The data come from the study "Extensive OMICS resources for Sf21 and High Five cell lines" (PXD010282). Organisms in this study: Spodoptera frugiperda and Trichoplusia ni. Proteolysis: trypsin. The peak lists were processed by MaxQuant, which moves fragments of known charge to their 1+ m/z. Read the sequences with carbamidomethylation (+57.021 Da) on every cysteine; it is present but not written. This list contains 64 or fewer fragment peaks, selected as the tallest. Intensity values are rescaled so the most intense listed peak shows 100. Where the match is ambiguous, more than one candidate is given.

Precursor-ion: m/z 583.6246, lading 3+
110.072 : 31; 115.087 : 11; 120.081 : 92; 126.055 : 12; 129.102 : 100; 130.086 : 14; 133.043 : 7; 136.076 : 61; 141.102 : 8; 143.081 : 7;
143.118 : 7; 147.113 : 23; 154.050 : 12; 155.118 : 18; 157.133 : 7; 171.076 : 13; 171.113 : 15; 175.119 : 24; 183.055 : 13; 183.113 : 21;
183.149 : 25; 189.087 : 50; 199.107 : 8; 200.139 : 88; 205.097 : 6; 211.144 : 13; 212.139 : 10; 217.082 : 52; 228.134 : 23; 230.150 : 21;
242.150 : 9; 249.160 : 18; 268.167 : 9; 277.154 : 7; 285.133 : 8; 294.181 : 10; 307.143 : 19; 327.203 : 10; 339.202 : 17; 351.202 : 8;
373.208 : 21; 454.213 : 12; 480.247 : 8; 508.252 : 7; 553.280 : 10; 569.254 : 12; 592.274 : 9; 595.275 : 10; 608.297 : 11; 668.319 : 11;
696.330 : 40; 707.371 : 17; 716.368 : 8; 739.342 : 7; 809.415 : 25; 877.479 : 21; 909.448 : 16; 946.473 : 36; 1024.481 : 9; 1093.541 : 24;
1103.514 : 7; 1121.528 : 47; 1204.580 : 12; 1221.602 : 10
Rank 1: SETPIQFHITSFGER
Match confidence: 0.99
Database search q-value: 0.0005
Order taken from the database: S1-E2, P4-I5, T10-S11, F12-E14
Annotated peaks:
110.072 : 31 [H immonium]; 115.087 : 11 [?]; 120.081 : 92 [F immonium]; 126.055 : 12 [?]; 129.102 : 100 [?]; 130.086 : 14 [?]; 133.043 : 7 [?]; 136.076 : 61 [?]; 141.102 : 8 [?]; 143.081 : 7 [?];
143.118 : 7 [?]; 147.113 : 23 [?]; 154.050 : 12 [?]; 155.118 : 18 [?]; 157.133 : 7 [?]; 171.076 : 13 [?]; 171.113 : 15 [?]; 175.119 : 24 [y1]; 183.055 : 13 [?]; 183.113 : 21 [?];
183.149 : 25 [?]; 189.087 : 50 [a2]; 199.107 : 8 [?]; 200.139 : 88 [?]; 205.097 : 6 [?]; 211.144 : 13 [?]; 212.139 : 10 [?]; 217.082 : 52 [b2]; 228.134 : 23 [?]; 230.150 : 21 [?];
242.150 : 9 [?]; 249.160 : 18 [?]; 268.167 : 9 [?]; 277.154 : 7 [?]; 285.133 : 8 [?]; 294.181 : 10 [?]; 307.143 : 19 [?]; 327.203 : 10 [?]; 339.202 : 17 [PIQ internal]; 351.202 : 8 [?];
373.208 : 21 [?]; 454.213 : 12 [?]; 480.247 : 8 [?]; 508.252 : 7 [y4]; 553.280 : 10 [?]; 569.254 : 12 [?]; 592.274 : 9 [?]; 595.275 : 10 [?]; 608.297 : 11 [?]; 668.319 : 11 [?];
696.330 : 40 [y6]; 707.371 : 17 [y12-H2O++]; 716.368 : 8 [y12++]; 739.342 : 7 [?]; 809.415 : 25 [y7]; 877.479 : 21 [?]; 909.448 : 16 [?]; 946.473 : 36 [y8]; 1024.481 : 9 [?]; 1093.541 : 24 [y9];
1103.514 : 7 [?]; 1121.528 : 47 [?]; 1204.580 : 12 [y10-NH3]; 1221.602 : 10 [y10]